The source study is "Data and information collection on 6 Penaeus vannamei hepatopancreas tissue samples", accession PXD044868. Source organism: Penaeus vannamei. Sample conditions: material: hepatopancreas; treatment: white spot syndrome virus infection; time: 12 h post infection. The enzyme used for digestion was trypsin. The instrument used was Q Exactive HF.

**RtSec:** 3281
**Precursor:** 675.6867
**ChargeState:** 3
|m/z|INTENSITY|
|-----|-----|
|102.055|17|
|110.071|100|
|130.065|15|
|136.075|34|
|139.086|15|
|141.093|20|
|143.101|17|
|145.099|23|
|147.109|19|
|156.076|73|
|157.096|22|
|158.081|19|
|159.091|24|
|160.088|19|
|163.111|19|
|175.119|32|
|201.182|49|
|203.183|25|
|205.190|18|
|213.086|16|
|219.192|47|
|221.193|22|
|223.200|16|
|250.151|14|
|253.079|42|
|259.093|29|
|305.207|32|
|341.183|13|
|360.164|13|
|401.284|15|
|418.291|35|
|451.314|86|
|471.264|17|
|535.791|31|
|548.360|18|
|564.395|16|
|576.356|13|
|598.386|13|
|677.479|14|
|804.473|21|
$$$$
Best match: [iTRAQ8plex]-IGTVEHEMLHTLGFH - 0.99
PTMs: an iTRAQ 8-plex tag on the N-terminus; Formula: C84[13C]7H141N24[15N]O25S; Monoisotopic mass: 2024.0456 Da; Error: -3.6 ppm; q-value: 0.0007; Species: Penaeus vannamei; Observed mass: 2024.038 Da
Annotated peaks: imm E = 102.055 | imm H = 110.071 | y1 = 156.076 | y3 = 360.164 | b1 = 418.291 | b6(2+) = 471.264 | b7(2+) = 535.791 | a3 = 548.360 | b3 = 576.356 | b5 = 804.473